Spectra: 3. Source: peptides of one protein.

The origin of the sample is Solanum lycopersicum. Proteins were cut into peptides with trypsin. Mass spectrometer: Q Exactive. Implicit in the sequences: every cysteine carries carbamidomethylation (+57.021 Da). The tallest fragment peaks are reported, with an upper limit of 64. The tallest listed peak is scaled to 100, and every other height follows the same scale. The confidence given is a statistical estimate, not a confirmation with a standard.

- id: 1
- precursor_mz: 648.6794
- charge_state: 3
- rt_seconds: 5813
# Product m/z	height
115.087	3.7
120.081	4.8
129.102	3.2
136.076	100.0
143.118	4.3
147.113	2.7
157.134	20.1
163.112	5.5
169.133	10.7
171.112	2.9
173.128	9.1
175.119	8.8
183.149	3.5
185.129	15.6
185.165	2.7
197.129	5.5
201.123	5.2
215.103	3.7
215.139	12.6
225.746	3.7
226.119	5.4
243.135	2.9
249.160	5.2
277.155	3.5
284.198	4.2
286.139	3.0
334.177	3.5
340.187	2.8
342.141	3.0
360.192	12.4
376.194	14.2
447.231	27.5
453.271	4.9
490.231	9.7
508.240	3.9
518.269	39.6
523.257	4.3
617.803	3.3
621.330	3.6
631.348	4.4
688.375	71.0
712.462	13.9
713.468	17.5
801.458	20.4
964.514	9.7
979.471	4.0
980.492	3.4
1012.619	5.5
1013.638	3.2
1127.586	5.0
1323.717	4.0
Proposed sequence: ISSYGLPVYYLGLAASNR - 99%
Annotation:
  175.119 y1 +R
  376.194 y3 +SN
  447.231 y4 +A
  518.269 y5 +A
  631.348 y6 +L
  688.375 y7 +G
  801.458 y8 +L
  964.514 y9 +Y
  1127.586 y10 +Y
  1323.717 y12 +PV
  201.123 b2 +IS
  508.240 b5 +SYG
  621.330 b6 +L
  490.231 b5-H2O
  173.128 a2
  143.118 GL-CO internal
  157.134 LA-CO internal
  169.133 PV-CO internal
  171.112 GL internal
  185.129 LA internal
  197.129 PV internal
  249.160 YL-CO internal
  277.155 YL internal
  284.198 LGL internal
  334.177 YGL internal
  360.192 PVY internal
  523.257 PVYY internal
  136.076 Y immonium

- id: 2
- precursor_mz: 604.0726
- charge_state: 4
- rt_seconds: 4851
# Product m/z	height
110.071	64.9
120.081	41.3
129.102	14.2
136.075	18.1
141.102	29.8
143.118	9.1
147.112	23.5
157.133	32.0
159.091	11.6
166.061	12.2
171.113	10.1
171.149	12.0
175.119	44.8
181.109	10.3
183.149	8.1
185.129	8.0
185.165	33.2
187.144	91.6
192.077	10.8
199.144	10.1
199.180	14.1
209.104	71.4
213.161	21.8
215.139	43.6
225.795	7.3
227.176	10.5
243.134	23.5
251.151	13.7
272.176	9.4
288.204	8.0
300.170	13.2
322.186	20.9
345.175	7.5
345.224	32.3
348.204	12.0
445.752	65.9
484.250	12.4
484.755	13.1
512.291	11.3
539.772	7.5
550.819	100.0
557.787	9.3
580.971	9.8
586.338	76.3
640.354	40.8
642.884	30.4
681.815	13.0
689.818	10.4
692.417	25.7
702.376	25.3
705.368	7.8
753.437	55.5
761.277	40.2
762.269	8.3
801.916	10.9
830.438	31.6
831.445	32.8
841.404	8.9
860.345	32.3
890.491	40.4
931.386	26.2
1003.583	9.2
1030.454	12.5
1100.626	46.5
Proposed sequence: [+42.0106]-MDNKDDVAVVIAPLHLQSHLR - 99%
Annotation:
  175.119 y1 +R
  288.204 y2 +L
  512.291 y4 +SH
  640.354 y5 +Q
  753.437 y6 +L
  890.491 y7 +H
  445.752 y7++
  1003.583 y8 +L
  1100.626 y9 +P
  550.819 y9++
  586.338 y10++ +A
  642.884 y11++ +I
  692.417 y12++ +V
  761.277 b6
  860.345 b7 +V
  931.386 b8 +A
  1030.454 b9 +V
  143.118 VA-CO internal
  157.133 IA-CO internal
  171.113 VA internal
  171.149 VV-CO internal
  185.129 IA internal
  185.165 VI-CO internal
  199.144 VV internal
  213.161 VI internal
  251.151 LH internal
  348.204 PLH internal
  110.071 H immonium

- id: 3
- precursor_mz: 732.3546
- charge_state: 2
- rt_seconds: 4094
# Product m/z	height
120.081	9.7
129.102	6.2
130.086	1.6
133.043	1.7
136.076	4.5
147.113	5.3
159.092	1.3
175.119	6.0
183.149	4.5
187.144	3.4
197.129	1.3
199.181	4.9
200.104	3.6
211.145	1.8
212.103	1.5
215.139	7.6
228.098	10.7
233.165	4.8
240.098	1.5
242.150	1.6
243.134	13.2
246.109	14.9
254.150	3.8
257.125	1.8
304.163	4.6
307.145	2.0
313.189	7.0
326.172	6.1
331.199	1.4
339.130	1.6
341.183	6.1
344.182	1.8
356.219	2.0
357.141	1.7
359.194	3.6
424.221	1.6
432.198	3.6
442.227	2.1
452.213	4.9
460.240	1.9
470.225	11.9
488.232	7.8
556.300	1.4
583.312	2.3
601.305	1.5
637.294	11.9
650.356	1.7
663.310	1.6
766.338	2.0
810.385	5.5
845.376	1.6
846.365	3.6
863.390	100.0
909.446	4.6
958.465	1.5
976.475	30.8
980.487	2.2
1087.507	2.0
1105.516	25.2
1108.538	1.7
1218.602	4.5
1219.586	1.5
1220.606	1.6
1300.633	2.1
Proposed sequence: SGTLELPEGFEER - 99%
Annotation:
  175.119 y1 +R
  304.163 y2 +E
  637.294 y5 +GFE
  766.338 y6 +E
  863.390 y7 +P
  432.198 y7++
  976.475 y8 +L
  1105.516 y9 +E
  1218.602 y10 +L
  246.109 b3 +SGT
  359.194 b4 +L
  488.232 b5 +E
  845.376 y7-H2O
  846.365 y7-NH3
  958.465 y8-H2O
  1087.507 y9-H2O
  228.098 b3-H2O
  341.183 b4-H2O
  470.225 b5-H2O
  583.312 b6-H2O
  331.199 a4
  460.240 a5
  183.149 LP-CO internal
  187.144 TL-CO internal
  197.129 TL-H2O internal
  211.145 LP internal
  215.139 TL internal
  243.134 LE internal
  326.172 TLE-H2O internal
  344.182 TLE internal
  356.219 LEL internal
  120.081 F immonium

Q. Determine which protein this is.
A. Glycosyltransferase N-terminal domain-containing protein (A0A3Q7HCG1).

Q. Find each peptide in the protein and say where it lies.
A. MDNKDDVAVVIAPLHLQSHLR (1-21), ISSYGLPVYYLGLAASNR (30-47), SGTLELPEGFEER (308-320).

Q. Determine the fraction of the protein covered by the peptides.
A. covered=52; length=456 residues; coverage=11%